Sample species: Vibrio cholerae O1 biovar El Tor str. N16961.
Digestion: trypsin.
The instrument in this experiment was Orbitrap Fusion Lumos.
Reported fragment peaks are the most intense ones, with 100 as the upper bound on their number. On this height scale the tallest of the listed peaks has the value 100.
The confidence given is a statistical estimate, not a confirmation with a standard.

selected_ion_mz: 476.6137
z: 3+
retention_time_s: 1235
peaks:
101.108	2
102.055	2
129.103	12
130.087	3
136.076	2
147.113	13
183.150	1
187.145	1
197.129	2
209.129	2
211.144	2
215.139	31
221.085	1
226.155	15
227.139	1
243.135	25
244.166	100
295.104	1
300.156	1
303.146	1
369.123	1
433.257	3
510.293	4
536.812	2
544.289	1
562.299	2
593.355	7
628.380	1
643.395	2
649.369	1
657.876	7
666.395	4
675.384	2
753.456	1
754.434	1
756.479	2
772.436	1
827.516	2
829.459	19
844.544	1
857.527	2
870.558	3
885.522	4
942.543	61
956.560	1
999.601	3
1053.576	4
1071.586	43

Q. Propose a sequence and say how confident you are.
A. {"IEIYRPLLADPK": 0.99}

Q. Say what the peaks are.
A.
imm K	101.108
imm E	102.055
y1-H2O	129.103
y1-NH3	130.087
imm Y	136.076
y1	147.113
internal PL-CO	183.150
internal PL	211.144
a2	215.139
y2-H2O	226.155
y2-NH3	227.139
b2	243.135
y2	244.166
internal LAD	300.156
internal IYR	433.257
internal PLLAD	510.293
y9^2+	536.812
internal EIYR	562.299
y10^2+	593.355
y11-NH3^2+	649.369
y11^2+	657.876
b5	675.384
y7	753.456
b6-H2O	754.434
b6	772.436
a7	857.527
b7	885.522

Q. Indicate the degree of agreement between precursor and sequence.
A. From the calculated m/z, 476.6134, an error of +0.6 ppm follows.